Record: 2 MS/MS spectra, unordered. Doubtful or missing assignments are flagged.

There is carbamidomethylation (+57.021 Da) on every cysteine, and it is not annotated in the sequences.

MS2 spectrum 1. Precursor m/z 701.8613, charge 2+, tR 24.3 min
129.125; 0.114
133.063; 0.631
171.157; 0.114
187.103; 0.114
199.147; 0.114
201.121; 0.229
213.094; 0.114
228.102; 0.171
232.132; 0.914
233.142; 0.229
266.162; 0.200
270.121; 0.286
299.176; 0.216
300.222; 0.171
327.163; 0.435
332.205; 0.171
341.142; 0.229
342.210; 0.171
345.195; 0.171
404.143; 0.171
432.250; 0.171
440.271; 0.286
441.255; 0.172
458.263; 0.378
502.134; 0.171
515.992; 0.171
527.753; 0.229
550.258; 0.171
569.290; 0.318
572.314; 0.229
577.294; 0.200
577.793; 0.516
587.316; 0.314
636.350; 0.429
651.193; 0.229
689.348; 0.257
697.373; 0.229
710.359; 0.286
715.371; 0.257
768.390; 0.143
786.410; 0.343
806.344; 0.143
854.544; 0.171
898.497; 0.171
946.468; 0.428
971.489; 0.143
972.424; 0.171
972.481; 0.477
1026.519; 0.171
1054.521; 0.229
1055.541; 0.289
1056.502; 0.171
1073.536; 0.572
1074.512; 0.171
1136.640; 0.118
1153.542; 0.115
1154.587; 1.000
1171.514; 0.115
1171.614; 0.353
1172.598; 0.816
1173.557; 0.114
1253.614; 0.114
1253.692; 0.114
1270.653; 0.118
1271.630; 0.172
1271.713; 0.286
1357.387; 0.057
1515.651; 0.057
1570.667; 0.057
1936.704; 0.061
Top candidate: TGSVLQQAGETVVN, probability 75%
Ions assigned: 133.06 y1; 228.10 b3-H2O; 232.13 y2; 327.16 b4-H2O; 432.25 y4; 458.26 b5; 569.29 b6-NH3; 689.35 y7; 768.39 b8-NH3; 971.49 b10; 1054.52 b11-H2O; 1154.59 b12-NH3; 1171.61 b12; 1253.61 b13-NH3; 1270.65 b13

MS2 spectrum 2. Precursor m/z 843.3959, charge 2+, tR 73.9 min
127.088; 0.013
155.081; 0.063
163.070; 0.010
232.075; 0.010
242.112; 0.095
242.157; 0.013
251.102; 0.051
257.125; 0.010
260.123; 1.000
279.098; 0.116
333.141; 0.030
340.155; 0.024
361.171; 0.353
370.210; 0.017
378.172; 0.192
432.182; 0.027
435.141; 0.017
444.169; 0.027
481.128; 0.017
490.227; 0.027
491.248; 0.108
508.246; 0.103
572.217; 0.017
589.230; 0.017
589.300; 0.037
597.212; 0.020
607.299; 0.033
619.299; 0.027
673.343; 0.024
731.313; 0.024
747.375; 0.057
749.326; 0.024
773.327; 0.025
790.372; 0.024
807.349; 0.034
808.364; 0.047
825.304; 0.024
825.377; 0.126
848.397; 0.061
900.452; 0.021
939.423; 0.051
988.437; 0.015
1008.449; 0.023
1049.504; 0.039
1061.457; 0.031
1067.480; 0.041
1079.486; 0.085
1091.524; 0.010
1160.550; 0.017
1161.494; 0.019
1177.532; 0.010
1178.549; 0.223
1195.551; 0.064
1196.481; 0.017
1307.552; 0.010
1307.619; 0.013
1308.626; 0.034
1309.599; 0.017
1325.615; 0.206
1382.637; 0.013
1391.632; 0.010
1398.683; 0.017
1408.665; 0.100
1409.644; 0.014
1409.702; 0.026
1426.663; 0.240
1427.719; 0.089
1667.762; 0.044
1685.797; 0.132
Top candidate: DYVLQQTCAVFTPGS, probability 99%
Ions assigned: 127.09 int PG-CO; 155.08 int PG; 163.07 y2; 232.08 int CA; 242.11 y3-H2O; 251.10 a2; 257.13 int QQ; 260.12 y3; 279.10 b2; 361.17 y4; 370.21 int LQQ; 378.17 b3; 490.23 y5-H2O; 491.25 b4; 508.25 y5; 589.30 y6-H2O; 607.30 y6; 619.30 b5; 747.38 b6; 939.42 y9; 1008.45 b8; 1061.46 b9-H2O; 1067.48 y10; 1079.49 b9; 1160.55 b10-H2O; 1177.53 y11-H2O; 1178.55 b10; 1195.55 y11; 1307.62 b11-H2O; 1308.63 y12; 1325.62 b11; 1408.67 b12-H2O; 1409.64 b12-NH3; 1426.66 b12

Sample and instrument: Conditions of this sample: organism: Hordeum vulgare; material: seed embryo; extract: phosphopeptide enrichment (HAMMOC). Protein digestion was performed with trypsin. The peptides were measured on TripleTOF 5600.